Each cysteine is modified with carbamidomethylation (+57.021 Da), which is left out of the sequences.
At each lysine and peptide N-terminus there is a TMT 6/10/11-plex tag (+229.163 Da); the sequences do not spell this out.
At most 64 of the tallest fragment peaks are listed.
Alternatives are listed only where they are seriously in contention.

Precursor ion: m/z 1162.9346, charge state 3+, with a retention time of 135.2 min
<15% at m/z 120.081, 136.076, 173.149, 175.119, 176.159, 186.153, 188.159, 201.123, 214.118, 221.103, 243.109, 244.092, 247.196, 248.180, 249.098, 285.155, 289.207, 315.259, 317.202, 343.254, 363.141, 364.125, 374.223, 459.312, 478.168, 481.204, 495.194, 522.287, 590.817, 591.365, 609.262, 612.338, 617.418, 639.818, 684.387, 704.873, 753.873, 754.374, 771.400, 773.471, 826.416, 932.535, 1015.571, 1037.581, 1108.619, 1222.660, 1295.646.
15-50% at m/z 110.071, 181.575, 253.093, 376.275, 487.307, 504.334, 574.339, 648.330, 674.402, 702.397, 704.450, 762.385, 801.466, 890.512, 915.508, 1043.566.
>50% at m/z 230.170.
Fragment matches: 376.275 = y(1)+ +K | 504.334 = y(2)+ +Q | 617.418 = y(3)+ +L | 704.450 = y(4)+ +S | 890.512 = y(6)+ +GE | 1037.581 = y(7)+ +F | 1108.619 = y(8)+ +A | 1222.660 = y(9)+ +N | 317.202 = b(1)+ +S | 374.223 = b(2)+ +G | 487.307 = b(3)+ +L | 574.339 = b(4)+ +S | 702.397 = b(5)+ +Q | 801.466 = b(6)+ +V | 915.508 = b(7)+ +N | 1043.566 = b(8)+ +Q | 590.817 = b(9)++ +H | 1295.646 = b(10)+ +D | 648.330 = b(10)++ | 704.873 = b(11)++ +I | 762.385 = b(12)++ +D | 826.416 = b(13)++ +Q | 684.387 = b(5)-H2O+ | 639.818 = b(10)-NH3++ | 753.873 = b(12)-NH3++ | 289.207 = a(1)+ | 459.312 = a(3)+ | 674.402 = a(5)+ | 773.471 = a(6)+ | 1015.571 = a(8)+ | 201.123 = internal LS | 214.118 = internal VN | 243.109 = internal NQ | 244.092 = internal DQ | 253.093 = internal HD | 285.155 = internal AVN | 481.204 = internal HDID | 495.194 = internal NQHD | 110.071 = immonium H | 120.081 = immonium F | 230.170 = cleaved tag | 754.374 = b(12)-NH3++ 13C
Suggested sequence: SGLSQVNQHDIDQLQSDAVNAFGESLQK
Conf.: very high, 99%
Competing matches: none close
Calculated mass: 3485.7792 Da
Share of listed intensity explained: 83%
Backbone bonds with an ion: 21 of 27
Source protein: MKIAA0225 protein (Nup205, Q6ZQG1)
Protein positions: 2005-2032
Taxon: Mus musculus
Precursor neutral mass: 3485.782 Da

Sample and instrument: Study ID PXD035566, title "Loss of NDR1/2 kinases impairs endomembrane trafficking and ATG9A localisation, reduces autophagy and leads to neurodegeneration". Species of origin: Mus musculus. Proteolysis: trypsin. Spectra from Orbitrap Eclipse, fragmentation method HCD.